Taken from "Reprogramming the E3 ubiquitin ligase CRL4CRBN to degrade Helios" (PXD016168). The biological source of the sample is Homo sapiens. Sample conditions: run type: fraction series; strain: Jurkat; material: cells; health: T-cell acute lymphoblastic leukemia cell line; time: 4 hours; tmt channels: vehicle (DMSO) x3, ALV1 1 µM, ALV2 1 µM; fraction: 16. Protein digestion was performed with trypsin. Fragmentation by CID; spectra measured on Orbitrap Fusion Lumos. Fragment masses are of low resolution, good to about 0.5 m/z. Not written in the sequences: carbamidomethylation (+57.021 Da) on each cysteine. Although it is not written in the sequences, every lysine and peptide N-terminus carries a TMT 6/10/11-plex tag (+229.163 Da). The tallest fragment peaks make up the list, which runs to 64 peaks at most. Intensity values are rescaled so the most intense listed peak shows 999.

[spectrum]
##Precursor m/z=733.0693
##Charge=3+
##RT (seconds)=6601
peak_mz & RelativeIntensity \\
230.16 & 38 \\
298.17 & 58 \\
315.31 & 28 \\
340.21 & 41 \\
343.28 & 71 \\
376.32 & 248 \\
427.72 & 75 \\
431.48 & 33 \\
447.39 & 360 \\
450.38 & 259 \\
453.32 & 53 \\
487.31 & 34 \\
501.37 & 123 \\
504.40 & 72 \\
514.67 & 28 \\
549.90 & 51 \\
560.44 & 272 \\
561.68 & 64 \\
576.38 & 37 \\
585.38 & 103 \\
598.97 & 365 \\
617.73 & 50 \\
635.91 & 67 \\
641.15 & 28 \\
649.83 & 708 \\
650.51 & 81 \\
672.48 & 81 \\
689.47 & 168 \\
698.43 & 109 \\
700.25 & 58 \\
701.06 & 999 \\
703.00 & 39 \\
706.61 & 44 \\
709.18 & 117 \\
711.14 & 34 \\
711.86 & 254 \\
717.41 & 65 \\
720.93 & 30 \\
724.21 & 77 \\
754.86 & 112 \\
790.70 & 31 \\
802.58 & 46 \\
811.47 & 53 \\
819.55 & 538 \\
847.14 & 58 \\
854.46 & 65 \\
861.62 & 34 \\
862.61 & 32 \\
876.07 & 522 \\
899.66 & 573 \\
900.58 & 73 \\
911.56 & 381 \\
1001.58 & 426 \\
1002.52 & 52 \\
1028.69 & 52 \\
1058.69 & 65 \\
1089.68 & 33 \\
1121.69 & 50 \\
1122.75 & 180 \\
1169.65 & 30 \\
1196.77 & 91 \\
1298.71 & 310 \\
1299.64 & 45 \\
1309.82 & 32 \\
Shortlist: {"HETEQFPAEPLELAK": "confident, 99%"}
Monoisotopic mass: 2196.1832 Da
Mass error: +1.3 ppm
Bonds covered: 10 of 14
Species: Homo sapiens
Order not fixed by the main ion series: H1-Q5
Fragment assignments:
ion	m/z
y1	376.32
y2	447.39
y3	560.44
y4	689.47
y5	802.58
y6	899.66
y6^2	450.38
y7	1028.69
y9	1196.77
y9^2	598.97
b5	854.46
b6	1001.58
b6^2	501.37
b7^2	549.90
b8	1169.65
b8^2	585.38
b9	1298.71
b9^2	649.83
b11^2	754.86
b12^2	819.55
b13^2	876.07
b14^2	911.56
b8-H2O^2	576.38
y10^2 or y4-NH3	672.48
b10^2 or a4	698.43
y6+i	900.58
b6+i	1002.52
b9+i	1299.64